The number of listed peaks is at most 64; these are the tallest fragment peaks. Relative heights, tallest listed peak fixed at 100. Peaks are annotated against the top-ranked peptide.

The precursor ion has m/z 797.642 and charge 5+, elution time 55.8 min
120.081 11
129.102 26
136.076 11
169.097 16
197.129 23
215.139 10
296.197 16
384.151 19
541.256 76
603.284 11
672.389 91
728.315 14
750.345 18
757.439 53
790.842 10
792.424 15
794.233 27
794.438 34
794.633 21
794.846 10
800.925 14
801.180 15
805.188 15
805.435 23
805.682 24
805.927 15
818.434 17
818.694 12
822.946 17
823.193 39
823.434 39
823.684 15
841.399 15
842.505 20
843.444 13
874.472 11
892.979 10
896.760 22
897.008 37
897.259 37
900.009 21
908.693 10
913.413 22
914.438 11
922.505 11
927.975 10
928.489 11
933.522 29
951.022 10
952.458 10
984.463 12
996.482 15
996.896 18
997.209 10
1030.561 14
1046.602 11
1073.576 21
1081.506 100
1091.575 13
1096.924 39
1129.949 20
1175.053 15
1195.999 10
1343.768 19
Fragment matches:
933.522,y8
1046.602,y9 +I
1343.768,y12 +PSL
672.389,y12²⁺
757.439,y14²⁺ +GL
842.505,y16²⁺ +GL
900.009,y17²⁺ +D
1129.949,y31³⁺
843.444,b24³⁺
384.151,b4-NH3
794.233,p-NH3⁵⁺
296.197,int(PVV)
136.076,Y immonium
794.438,p-NH3⁵⁺ M+1
794.633,p-NH3⁵⁺ M+2
Suggested sequence: QGNTPVVDLDSKLYKLVDSLDGLGLPSLIGMDKLTLR (confidence 0.90)
PTMs: none
Explained intensity: 29%
Cleavages seen: 8 of 36
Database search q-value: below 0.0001
From protein: UTP--glucose-1-phosphate uridylyltransferase (Amuc_1741, B2UMK3)

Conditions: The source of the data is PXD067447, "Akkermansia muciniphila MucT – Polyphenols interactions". Origin (species): Akkermansia muciniphila ATCC BAA-835. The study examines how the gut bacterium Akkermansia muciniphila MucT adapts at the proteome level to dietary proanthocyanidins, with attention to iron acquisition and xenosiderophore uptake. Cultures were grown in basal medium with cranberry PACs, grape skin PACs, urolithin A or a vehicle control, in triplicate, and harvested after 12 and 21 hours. Experimental condition: strain: MucT (ATCC BAA-835); material: cells; medium: basal medium; treatment: vehicle control; time: 12 h. Proteolytic enzyme: trypsin. Fragmentation by HCD; spectra measured on Orbitrap Exploris 480.